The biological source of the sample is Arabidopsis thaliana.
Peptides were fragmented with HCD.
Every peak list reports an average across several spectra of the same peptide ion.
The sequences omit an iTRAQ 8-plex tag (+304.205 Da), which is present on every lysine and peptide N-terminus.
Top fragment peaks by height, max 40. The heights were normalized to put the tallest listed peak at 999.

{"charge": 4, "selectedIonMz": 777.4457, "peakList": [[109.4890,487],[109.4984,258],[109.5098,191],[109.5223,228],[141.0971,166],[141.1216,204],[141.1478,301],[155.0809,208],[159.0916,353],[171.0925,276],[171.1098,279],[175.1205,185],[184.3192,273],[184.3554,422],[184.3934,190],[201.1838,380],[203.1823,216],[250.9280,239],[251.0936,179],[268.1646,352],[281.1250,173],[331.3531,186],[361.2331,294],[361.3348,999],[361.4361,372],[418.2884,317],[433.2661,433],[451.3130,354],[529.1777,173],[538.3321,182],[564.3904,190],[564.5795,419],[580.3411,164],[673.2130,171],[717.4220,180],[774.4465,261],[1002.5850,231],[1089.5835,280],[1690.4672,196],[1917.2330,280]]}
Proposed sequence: QGVQGISDIITIPGLVNVDFADVK
Confidence in the match: 0.60
Interpreted peaks: 451.3130 y(1) | 433.2661 b(1) | 717.4220 b(4) | 774.4465 b(5) | 1089.5835 b(8)